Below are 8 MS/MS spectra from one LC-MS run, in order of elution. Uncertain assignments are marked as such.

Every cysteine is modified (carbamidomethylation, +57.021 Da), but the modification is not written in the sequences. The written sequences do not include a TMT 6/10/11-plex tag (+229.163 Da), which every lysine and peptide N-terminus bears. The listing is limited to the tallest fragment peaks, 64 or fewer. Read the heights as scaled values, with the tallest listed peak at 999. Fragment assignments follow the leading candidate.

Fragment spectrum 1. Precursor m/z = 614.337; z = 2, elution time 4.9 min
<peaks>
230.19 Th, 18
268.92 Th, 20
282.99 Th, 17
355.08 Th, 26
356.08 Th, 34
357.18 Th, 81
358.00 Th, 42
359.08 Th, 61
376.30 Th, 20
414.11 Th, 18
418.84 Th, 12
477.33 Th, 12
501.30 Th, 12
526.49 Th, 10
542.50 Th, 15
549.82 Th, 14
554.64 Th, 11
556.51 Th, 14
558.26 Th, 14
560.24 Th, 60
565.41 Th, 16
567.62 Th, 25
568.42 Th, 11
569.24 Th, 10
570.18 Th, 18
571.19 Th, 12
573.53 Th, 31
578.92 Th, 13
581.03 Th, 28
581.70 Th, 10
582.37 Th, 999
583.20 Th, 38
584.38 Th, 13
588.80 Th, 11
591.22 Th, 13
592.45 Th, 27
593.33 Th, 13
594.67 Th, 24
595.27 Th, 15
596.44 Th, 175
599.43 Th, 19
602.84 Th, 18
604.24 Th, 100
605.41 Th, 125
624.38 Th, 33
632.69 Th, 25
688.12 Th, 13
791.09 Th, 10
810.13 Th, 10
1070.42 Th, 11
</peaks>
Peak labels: y1 376.30, b4 604.24, precursor-18^2+ 605.41, y3 624.38
Rank 1: STADM[+15.9949]TK (low, 60%); or something else (low, 40%)
Measured neutral mass: 1226.659 Da

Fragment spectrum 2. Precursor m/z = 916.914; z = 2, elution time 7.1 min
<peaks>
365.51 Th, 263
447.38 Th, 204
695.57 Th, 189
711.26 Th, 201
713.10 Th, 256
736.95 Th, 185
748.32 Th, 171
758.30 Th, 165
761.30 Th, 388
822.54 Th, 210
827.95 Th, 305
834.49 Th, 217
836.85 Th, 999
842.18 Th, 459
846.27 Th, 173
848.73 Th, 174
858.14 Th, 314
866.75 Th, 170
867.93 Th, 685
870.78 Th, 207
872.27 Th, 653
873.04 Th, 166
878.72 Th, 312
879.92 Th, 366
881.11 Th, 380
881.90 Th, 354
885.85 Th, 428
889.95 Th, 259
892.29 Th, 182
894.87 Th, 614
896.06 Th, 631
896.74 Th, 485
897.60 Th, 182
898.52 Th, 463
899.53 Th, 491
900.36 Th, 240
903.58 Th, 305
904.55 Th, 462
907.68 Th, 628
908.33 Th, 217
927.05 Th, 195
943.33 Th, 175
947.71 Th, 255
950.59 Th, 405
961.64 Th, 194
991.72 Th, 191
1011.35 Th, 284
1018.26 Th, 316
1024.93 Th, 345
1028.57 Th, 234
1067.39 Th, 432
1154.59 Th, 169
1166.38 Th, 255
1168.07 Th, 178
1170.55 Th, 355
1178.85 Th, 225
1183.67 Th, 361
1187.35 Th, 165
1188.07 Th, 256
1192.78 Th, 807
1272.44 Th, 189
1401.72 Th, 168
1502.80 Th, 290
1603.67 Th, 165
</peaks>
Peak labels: y7 713.10, b5 761.30, a6 834.49, y8 842.18, precursor-18^2+ 907.68, b7 991.72, y12 1272.44, y13 1401.72, y14 1502.80
Rank 1: TTEAETEETQTAEAA and a sodium ion in place of a proton (+21.982 Da), position not fixed by the fragments (low, 40%); or something else (low, 60%)
Measured neutral mass: 1831.813 Da

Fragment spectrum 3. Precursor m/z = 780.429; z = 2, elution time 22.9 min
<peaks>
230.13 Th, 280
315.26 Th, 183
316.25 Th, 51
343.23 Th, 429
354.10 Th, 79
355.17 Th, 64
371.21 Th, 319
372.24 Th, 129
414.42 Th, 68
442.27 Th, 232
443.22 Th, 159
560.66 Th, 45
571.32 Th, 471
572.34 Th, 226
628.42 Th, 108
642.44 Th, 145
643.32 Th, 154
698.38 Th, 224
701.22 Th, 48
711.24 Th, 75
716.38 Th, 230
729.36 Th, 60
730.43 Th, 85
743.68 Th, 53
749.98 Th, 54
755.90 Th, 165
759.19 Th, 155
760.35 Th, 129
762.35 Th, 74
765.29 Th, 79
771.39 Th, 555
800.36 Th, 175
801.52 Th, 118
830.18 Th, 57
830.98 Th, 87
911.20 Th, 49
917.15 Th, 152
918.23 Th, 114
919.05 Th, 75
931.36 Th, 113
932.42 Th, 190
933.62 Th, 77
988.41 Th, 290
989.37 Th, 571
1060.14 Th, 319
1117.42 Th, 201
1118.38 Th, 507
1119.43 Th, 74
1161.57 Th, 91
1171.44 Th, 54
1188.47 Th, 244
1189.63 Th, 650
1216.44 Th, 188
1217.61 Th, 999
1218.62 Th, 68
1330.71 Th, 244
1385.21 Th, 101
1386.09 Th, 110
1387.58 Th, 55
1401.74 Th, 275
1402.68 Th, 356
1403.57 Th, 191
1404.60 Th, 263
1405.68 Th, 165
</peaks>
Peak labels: a1 315.26, b1 343.23, y3-17 354.10, y3 371.21, a2 414.42, b2 442.27, b3 571.32, b3 isotope 572.34, y5 628.42, b4 642.44, b5-18 711.24, b5 729.36, y6 759.19, b6 800.36, b7 931.36, y9 988.41, y10 1117.42, b9-17 1171.44, b9 1188.47, y11 1216.44
Rank 1: LVEASAMQEPVR as its M+1 isotope (very high, 99%)
Share of listed intensity explained: 31%; Measured neutral mass: 1558.843 Da (M+1 peak); Order taken from the database: Q8-E9, P10-R12

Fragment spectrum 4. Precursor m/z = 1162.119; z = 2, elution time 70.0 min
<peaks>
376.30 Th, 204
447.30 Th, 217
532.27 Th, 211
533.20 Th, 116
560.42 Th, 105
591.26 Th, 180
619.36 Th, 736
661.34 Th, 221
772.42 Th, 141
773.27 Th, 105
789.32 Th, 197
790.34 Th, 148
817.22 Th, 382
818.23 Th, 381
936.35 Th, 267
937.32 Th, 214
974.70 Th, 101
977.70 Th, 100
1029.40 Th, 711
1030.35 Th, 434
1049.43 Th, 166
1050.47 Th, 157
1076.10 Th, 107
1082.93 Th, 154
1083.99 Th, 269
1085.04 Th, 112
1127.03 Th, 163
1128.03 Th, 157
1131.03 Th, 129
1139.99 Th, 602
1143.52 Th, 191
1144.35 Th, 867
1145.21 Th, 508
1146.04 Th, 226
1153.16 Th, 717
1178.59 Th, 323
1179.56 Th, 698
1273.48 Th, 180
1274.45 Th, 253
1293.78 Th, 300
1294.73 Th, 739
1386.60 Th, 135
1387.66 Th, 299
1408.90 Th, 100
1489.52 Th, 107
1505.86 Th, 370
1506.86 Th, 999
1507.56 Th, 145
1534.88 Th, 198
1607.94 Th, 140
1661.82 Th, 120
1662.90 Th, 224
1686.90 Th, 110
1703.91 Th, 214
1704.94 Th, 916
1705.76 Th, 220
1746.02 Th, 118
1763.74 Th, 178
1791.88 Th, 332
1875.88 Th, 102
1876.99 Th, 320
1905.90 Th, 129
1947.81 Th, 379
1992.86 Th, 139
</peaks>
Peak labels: y1 376.30, y2 447.30, b3 532.27, y3 560.42, a4 591.26, b4 619.36, y4 661.34, y5-17 772.42, y5 or a6 789.32, b6 817.22, y6 936.35, b8 1029.40, b8 isotope 1030.35, y7 1049.43, b9 1144.35, b9 isotope 1145.21, y8 1178.59, b10 1273.48, y9 1293.78, b11 1386.60, y10 1408.90, y11 1505.86, b13 1661.82, y13 1703.91, b15 1875.88
Rank 1: TSNSPTPDDELFQTLAK as its M+1 isotope (moderate, 75%); or TSNSPTPDDELFQ[+0.9840]TLAK (very low, 25%)
The extra dalton could be deamidation or an isotope peak.
Species: Mus musculus; Measured neutral mass: 2322.223 Da (M+1 peak)

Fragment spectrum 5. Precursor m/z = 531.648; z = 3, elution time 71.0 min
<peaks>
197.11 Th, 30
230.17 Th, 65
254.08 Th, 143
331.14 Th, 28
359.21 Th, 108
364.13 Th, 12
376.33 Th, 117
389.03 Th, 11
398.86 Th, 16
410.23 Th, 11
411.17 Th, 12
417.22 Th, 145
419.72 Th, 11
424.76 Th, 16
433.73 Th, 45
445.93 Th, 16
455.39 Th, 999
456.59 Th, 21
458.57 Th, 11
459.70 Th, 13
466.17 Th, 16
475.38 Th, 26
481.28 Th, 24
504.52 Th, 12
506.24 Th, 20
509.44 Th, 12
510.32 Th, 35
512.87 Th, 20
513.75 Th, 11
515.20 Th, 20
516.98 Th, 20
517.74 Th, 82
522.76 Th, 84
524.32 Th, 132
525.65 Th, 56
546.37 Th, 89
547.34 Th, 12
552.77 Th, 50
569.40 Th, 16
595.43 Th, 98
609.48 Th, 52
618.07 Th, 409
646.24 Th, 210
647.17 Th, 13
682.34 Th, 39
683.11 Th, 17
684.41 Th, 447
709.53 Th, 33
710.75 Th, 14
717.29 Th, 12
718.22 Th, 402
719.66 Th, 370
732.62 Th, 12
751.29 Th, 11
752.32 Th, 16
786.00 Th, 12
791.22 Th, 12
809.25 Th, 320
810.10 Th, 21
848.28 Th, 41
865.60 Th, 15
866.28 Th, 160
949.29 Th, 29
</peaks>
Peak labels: a1 331.14, b1 359.21, y1 376.33, y6^2+ 455.39, y7^2+ 512.87, b7^2+ 524.32, y3 546.37, y3 isotope 547.34, b8^2+ 552.77, y9^2+ 618.07, b4 684.41
Rank 1: EPIDIVEGIK with a sodium ion in place of a proton (+21.982 Da); the site is not settled (high, 90%)
Species: Mus musculus; Measured neutral mass: 1591.922 Da

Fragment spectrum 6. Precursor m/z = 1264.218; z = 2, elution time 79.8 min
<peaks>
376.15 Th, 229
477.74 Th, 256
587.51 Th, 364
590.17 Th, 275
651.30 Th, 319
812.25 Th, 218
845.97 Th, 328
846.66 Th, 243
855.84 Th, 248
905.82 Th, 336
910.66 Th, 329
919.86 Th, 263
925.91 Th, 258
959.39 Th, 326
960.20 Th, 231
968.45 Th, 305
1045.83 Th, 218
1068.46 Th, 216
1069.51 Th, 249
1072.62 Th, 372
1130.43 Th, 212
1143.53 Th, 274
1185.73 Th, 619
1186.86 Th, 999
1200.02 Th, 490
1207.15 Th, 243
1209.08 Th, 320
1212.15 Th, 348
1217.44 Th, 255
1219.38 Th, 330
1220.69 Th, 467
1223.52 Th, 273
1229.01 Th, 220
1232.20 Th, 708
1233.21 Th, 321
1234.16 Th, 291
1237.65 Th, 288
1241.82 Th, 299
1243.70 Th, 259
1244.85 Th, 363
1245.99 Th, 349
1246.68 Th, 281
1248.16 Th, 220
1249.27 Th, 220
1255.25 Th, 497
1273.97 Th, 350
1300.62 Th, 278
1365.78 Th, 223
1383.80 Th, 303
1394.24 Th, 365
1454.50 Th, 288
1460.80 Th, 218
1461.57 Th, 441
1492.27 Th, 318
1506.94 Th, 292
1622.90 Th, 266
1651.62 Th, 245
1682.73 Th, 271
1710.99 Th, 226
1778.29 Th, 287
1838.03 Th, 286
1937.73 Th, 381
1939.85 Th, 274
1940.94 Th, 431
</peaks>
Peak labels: y1 376.15, b1 587.51, y6 905.82, b11^2+ 919.86, b4 959.39, b4 isotope 960.20, y7 1068.46, b5 1072.62, b6 1143.53, y8-17 1237.65, y9-18 1365.78, y9 1383.80, b11 1838.03, y14 1939.85
Rank 1: KEENLAEWYSQ[+0.9840]VITK as its M+1 isotope (high, 90%)
Share of listed intensity explained: 19%; Species: Mus musculus; Measured neutral mass: 2526.421 Da (M+1 peak); Order taken from the database: E2-N4, E7-W8, S10-Q11, V12-T14

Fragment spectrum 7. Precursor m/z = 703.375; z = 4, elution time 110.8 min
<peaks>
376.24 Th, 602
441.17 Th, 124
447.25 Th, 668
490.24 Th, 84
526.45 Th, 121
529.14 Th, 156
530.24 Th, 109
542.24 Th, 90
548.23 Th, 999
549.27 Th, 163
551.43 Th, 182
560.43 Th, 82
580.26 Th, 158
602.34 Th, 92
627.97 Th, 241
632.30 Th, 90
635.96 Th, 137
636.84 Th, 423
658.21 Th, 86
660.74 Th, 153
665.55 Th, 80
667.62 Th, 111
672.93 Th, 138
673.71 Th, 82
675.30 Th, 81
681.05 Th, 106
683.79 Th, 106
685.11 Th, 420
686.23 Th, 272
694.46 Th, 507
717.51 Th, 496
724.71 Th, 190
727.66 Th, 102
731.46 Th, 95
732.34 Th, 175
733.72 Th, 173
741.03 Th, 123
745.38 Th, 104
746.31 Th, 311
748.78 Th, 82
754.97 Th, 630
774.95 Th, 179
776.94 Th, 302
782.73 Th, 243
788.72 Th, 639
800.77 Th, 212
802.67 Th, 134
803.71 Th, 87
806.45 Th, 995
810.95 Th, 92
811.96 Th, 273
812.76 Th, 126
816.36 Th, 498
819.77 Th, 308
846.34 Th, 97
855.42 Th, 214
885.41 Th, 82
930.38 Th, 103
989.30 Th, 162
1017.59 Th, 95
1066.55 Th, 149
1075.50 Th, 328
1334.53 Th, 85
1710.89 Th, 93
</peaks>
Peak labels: y1 376.24, y2 447.25, y3 548.23, y3 isotope 549.27, y8^2+ 551.43, b11^2+ 672.93, b4 717.51, y11^2+ 733.72, b12^2+ 746.31, b13-18^2+ 810.95, b5 816.36, b13^2+ 819.77, b14^2+ or y14^2+ 855.42, b6 930.38, b18-18^2+ 1066.55, b18^2+ 1075.50
Rank 1: INFLVNN[+0.9840]GGGQFM[+15.9949]APVEDITAK (moderate, 80%); or INFLVN[+0.9840]NGGGQFM[+15.9949]APVEDITAK (very low, 5%); or something else (very low, 15%)
Species: Mus musculus; Measured neutral mass: 2809.471 Da

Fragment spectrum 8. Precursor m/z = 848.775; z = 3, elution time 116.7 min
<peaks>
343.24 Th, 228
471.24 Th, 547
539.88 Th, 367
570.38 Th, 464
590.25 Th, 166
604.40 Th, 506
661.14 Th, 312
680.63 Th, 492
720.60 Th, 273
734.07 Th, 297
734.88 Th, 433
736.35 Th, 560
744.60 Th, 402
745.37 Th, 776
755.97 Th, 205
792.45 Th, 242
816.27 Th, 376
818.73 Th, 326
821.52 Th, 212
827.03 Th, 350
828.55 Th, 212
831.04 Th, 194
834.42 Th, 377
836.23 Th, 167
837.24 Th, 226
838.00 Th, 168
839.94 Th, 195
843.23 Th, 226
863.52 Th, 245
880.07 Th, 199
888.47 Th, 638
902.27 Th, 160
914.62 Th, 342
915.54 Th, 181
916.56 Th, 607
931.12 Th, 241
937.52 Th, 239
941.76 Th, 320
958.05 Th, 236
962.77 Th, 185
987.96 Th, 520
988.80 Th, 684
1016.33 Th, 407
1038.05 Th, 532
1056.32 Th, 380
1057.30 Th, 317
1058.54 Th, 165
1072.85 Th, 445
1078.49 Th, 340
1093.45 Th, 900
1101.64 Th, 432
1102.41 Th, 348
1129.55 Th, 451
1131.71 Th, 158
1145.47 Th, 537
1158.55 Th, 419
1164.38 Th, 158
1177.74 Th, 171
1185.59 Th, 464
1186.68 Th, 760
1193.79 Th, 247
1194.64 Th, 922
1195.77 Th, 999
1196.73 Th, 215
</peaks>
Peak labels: none
Rank 1: not identified
Measured neutral mass: 2543.303 Da

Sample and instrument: The sample was sourced from Mus musculus. Liver lysed in urea/EPPS, reduced, alkylated, Lys-C/trypsin digested, TMT11plex labelled with pooled reference channel, basic pH reversed-phase fractionation (12 of 24 fractions), nanoLC on Accucore C18, Orbitrap Fusion Lumos SPS-MS3. Sample details: material: liver; strain: Collaborative Cross inbred strains (mixed); mixed: 10 Collaborative Cross mice of both sexes plus pooled reference channel. The digestion used trypsin. The instrument in this experiment was Orbitrap Fusion Lumos; ions were fragmented by CID. Low-resolution MS/MS; allow 0.5 m/z on fragment masses.